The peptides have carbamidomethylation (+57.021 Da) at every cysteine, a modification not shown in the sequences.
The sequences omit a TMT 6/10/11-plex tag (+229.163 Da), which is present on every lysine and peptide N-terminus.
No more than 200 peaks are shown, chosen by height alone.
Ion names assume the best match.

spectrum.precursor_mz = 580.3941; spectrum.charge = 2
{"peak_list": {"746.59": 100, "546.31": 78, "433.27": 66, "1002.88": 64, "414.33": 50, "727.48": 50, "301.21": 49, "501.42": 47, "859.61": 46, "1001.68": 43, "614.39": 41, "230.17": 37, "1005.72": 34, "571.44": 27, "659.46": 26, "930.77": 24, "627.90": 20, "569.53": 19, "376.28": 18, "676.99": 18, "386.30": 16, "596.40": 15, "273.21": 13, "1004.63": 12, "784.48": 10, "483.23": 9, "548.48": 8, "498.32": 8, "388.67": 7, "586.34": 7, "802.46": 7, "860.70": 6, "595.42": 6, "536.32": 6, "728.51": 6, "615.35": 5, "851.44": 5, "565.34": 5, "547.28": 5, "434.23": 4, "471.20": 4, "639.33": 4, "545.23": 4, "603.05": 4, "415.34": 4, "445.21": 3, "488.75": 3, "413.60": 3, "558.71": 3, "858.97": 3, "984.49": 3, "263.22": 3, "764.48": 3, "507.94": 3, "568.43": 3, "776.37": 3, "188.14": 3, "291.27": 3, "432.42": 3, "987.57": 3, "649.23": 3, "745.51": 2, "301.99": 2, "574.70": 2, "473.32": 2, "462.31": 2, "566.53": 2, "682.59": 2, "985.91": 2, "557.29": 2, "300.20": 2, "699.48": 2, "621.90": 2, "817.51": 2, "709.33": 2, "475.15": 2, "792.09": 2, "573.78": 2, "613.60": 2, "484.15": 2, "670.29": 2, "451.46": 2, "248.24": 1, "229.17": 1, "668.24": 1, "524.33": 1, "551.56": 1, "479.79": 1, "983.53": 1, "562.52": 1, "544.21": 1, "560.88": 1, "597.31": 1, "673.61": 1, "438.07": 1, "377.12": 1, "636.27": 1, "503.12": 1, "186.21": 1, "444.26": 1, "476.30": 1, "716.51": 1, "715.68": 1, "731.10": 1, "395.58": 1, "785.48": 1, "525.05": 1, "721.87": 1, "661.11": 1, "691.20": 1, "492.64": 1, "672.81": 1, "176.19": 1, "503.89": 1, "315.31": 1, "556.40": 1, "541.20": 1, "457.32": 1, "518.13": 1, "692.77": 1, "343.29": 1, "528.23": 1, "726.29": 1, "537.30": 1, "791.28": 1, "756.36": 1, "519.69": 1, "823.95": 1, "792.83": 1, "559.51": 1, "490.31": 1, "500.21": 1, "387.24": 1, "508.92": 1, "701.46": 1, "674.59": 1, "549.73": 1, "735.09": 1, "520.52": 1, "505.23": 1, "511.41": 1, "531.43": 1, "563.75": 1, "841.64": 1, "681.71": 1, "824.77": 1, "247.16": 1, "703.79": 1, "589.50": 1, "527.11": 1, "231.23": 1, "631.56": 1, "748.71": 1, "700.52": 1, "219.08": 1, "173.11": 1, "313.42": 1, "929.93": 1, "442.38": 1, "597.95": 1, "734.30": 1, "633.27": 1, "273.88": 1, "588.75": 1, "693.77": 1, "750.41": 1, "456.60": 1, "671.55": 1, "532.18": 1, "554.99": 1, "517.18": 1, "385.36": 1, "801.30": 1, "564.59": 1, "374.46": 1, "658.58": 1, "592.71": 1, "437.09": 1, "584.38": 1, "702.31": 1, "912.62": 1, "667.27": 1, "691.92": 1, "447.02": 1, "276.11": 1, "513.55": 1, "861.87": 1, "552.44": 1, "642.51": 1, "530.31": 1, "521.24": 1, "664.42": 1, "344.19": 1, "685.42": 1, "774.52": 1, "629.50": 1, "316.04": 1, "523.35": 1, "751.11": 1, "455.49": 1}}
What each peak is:
376.28 → y1
433.27 → y2
546.31 → y3
659.46 → y4
746.59 → y5
859.61 → y6
301.21 → b1
414.33 → b2
501.42 → b3
614.39 → b4
727.48 → b5
784.48 → b6
483.23 → b3-H2O
596.40 → b4-H2O
273.21 → a1
386.30 → a2
473.32 → a3
571.44 → parent-H2O(2+)
377.12 → y1+i
434.23 → y2+i
484.15 → b3-H2O+i
547.28 → y3+i
597.31 → b4-H2O+i
615.35 → b4+i
785.48 → b6+i
860.70 → y6+i
Ranked matches: {"AISILGK": "99%"}
PTMs: only the fixed ones
Formula: C48[13C]8H100N10[15N]2O13
Matched intensity: 57%
Bonds covered: 6 of 6
Neutral mass: 1158.774 Da
Order not fixed by the main ion series: none

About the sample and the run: The biological source of the sample is Homo sapiens. For digestion, trypsin was used. Spectra were recorded on Orbitrap Fusion Lumos using CID fragmentation. Fragment m/z values are accurate only to about 0.5.